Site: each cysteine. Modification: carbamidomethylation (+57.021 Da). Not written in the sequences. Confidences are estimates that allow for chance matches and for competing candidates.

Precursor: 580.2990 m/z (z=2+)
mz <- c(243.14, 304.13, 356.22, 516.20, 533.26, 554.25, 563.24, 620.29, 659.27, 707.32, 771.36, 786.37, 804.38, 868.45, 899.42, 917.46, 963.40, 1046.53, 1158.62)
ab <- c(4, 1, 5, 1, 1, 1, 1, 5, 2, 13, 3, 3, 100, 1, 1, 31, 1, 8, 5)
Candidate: LELPSSEDAAK, 99%
Mods: none
Molecular formula: C49H82N12O20
Monoisotopic mass: 1158.5768 Da
Precursor error: +5.7 ppm
Bonds covered: 5 of 10
Residues whose order the peaks leave open: L1-E2, E7-K11
Annotation: 243.14 is b2+ | 356.22 is b3+ | 516.20 is internal PSSED | 533.26 is y5+ | 620.29 is y6+ | 707.32 is y7+ | 786.37 is y8-H2O+ | 804.38 is y8+ | 917.46 is y9+

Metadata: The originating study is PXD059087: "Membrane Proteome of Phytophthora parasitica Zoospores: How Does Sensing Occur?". Organism: Phytophthora nicotianae. Cleavage enzyme: trypsin. Instrument of acquisition: timsTOF Pro.